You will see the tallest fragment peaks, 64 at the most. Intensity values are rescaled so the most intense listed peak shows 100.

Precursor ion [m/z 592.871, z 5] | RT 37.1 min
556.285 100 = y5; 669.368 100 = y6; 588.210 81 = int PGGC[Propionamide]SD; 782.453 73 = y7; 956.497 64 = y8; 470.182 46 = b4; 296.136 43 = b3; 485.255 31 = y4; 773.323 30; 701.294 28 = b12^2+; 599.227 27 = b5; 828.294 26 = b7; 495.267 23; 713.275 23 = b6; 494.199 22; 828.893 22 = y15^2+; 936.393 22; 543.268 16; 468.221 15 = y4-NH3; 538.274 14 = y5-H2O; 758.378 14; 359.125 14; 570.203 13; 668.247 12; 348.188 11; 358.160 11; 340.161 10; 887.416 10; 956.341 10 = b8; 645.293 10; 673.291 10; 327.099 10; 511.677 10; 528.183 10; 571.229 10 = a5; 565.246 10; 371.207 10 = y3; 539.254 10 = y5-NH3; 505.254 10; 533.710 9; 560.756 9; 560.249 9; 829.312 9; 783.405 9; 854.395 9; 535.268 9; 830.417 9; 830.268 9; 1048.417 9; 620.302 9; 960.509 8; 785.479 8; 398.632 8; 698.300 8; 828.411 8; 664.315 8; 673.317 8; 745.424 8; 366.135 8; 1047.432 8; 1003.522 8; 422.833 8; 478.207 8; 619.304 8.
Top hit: SHAC[Propionamide]ENDQYGKPGGC[Propionamide]SDIC[Propionamide]LLANSHK
P(correct): 0.99
Formula: C121H190N38O43S3 | Cleavages seen: 14 of 25 | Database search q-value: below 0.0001 | Protein: Prolow-density lipoprotein receptor-related protein 1 (LRP1, Q07954) | Protein positions: 475-500 | Measured neutral mass: 2959.319 Da

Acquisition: Sample species: Homo sapiens. Conditions of this sample: material: cerebral cortex; clinical group: Alzheimer disease; extract: sarkosyl-insoluble fraction. Digestion: trypsin. MS instrument: timsTOF Pro.